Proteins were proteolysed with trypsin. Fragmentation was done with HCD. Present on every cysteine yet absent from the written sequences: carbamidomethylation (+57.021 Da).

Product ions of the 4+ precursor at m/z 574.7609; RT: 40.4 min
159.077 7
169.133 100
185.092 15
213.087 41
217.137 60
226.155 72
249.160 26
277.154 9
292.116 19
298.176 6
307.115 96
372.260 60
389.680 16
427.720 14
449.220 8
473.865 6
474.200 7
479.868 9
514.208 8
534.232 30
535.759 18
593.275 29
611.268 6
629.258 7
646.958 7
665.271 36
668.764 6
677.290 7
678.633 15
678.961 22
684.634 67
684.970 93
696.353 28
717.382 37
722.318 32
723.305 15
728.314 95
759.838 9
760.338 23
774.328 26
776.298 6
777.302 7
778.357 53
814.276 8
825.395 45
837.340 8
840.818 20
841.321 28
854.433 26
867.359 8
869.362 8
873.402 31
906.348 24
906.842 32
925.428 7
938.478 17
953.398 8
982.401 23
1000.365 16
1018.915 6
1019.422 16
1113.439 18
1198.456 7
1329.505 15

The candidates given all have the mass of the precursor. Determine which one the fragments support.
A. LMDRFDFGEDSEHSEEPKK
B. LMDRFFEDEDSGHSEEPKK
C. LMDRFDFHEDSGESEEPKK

Which one? A, LMDRFDFGEDSEHSEEPKK. Counting the matched b and y ions gives 12 for A, 6 for B and 8 for C.

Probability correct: 0.99
Peak identities:
217.137: a2
372.260: y3
389.680: b6++
427.720: y7++
534.232: DRFD internal
535.759: y9++
593.275: y10++
677.290: y12-H2O++
684.634: y17+++
684.970: y17+++ isotope
717.382: y6
728.314: y18+++
759.838: y13++
760.338: b6-H2O
778.357: b6
854.433: y7
925.428: b7